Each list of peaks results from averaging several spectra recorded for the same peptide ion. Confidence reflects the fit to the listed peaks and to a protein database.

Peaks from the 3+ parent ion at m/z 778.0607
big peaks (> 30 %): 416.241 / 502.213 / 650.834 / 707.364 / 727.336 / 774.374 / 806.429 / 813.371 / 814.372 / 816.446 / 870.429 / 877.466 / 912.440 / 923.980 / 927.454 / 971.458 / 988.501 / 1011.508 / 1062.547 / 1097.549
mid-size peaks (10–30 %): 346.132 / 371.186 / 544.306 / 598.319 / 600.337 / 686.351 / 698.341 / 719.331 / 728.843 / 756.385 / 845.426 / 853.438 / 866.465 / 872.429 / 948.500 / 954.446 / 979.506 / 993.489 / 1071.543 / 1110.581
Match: QLEMPVDVVVC[Carbamidomethyl]NAAVYQPTAK
Probability: 0.99
Mods: carbamidomethylation on C11; Explained intensity: 45%
Fragment matches: y4 at 416.241 | y5 at 544.306 | y6 at 707.364 | y7 at 806.429 | y8 at 877.466 | y9 at 948.500 | y10 at 1062.547 | b3 at 371.186 | b6 at 698.341 | b7 at 813.371 | b8 at 912.440 | b9 at 1011.508 | b10 at 1110.581 | b9-H2O at 993.489

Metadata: Species sampled: Zea mays. The experiment used CID for fragmentation.